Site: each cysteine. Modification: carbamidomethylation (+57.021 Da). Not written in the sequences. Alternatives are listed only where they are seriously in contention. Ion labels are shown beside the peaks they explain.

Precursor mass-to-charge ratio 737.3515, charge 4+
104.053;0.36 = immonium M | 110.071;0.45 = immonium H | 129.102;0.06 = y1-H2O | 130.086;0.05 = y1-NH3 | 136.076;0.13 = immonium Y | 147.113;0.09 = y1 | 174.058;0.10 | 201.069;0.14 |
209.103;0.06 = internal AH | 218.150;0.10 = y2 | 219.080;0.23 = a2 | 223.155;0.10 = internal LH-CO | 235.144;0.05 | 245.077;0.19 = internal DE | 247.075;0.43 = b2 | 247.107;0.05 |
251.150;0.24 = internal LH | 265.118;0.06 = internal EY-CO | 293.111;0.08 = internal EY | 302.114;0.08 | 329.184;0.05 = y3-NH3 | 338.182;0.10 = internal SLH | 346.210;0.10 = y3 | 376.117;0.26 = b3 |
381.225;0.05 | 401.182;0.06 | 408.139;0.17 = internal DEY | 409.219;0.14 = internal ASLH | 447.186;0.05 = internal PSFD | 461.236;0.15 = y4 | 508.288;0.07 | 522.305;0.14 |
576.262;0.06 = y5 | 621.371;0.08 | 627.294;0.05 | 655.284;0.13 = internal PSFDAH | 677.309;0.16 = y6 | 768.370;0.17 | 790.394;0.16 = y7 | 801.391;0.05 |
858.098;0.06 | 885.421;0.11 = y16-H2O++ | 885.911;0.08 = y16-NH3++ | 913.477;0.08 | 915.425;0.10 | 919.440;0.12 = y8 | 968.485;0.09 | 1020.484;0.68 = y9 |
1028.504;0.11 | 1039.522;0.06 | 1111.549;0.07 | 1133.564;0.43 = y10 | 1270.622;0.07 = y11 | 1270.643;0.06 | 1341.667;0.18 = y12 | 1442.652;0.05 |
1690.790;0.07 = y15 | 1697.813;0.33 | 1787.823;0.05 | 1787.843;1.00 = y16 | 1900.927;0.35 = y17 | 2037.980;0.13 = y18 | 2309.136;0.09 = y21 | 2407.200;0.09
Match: MDEYVASLHLPSFDAHLTELTDDQAK (confident, 99%)
Mods: none
Theoretical neutral mass: 2945.3753 Da
Precursor mass error: +0.5 ppm
Bonds covered: 19 of 25

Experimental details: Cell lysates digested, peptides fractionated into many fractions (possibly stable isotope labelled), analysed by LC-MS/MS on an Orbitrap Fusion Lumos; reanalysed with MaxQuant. Sample details: material: cells. The proteins were cleaved with trypsin. Mass spectrometer: Orbitrap Fusion Lumos.